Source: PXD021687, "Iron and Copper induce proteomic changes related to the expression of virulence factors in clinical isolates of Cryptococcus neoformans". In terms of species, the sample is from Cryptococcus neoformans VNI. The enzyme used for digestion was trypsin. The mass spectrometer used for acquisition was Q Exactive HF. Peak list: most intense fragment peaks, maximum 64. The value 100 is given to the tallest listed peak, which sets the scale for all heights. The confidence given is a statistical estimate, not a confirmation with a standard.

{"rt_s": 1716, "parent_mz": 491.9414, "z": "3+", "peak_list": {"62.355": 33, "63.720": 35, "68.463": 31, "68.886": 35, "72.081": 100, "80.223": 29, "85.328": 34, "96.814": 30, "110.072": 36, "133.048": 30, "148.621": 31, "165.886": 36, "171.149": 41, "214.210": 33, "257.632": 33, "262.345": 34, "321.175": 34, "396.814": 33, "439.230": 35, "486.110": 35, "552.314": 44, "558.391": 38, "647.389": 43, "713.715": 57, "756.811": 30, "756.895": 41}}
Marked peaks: 72.08 imm(V); 110.07 imm(H); 171.15 a2+; 439.23 y3+; 552.31 y4+; 647.39 y5-H2O+
Candidate: VVHHHAQLIYTR [0.60] or none of these [0.40]
Observed mass: 1472.802 Da